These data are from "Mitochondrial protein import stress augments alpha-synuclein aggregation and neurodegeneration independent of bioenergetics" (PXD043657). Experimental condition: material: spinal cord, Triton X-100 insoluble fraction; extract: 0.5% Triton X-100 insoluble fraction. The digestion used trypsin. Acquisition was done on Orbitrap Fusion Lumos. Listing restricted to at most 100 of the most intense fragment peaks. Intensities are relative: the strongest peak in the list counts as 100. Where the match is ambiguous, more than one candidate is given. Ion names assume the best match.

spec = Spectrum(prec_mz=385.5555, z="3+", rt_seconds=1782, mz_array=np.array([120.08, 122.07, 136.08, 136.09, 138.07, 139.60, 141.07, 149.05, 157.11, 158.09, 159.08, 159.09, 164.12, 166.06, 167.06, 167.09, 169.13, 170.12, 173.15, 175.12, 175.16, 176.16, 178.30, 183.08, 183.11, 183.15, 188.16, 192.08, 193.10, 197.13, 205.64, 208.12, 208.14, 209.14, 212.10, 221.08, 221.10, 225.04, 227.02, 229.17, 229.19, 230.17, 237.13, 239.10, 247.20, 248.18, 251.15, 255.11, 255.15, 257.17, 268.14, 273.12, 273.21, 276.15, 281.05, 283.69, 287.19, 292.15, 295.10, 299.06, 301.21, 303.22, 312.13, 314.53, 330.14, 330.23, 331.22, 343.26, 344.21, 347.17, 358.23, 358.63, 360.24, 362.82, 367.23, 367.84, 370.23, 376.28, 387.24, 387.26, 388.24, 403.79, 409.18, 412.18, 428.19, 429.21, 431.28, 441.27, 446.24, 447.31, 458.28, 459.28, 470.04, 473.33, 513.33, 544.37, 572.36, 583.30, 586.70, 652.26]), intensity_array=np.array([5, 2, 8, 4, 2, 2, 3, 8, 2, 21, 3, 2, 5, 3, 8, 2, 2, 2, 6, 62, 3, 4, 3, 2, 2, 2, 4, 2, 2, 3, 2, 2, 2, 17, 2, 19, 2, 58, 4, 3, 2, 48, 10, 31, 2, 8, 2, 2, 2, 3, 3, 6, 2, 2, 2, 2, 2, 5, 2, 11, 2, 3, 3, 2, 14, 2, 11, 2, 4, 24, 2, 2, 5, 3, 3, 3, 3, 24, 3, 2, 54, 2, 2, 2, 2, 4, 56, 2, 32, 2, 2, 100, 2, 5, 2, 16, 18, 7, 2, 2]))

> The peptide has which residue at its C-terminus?
R = arginine.

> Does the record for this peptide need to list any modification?
Yes. What should be reported: a TMT 6/10/11-plex tag on the N-terminus.

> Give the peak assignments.
m/z 175.12: y1 +R
m/z 347.17: y3 +GD
m/z 446.24: y4 +V
m/z 583.30: y5 +H
m/z 292.15: y5++
m/z 331.22: b1 +(tmt)-T
m/z 388.24: b2 +G
m/z 459.28: b3 +A
m/z 572.36: b4 +I
m/z 157.11: y1-H2O
m/z 158.09: y1-NH3
m/z 273.12: y2-NH3
m/z 330.14: y3-NH3
m/z 429.21: y4-NH3
m/z 370.23: b2-H2O
m/z 441.27: b3-H2O
m/z 303.22: a1
m/z 360.24: a2
m/z 431.28: a3
m/z 544.37: a4
m/z 209.14: internal HV-CO
m/z 237.13: internal HV
m/z 251.15: internal IH
m/z 409.18: internal HVGD
m/z 230.17: whole tag

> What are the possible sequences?
(tmt)-TGAIHVGDR
Estimated probability: 99%
Alternatives: none close

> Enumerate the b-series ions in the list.
b1, b2, b3 and b4.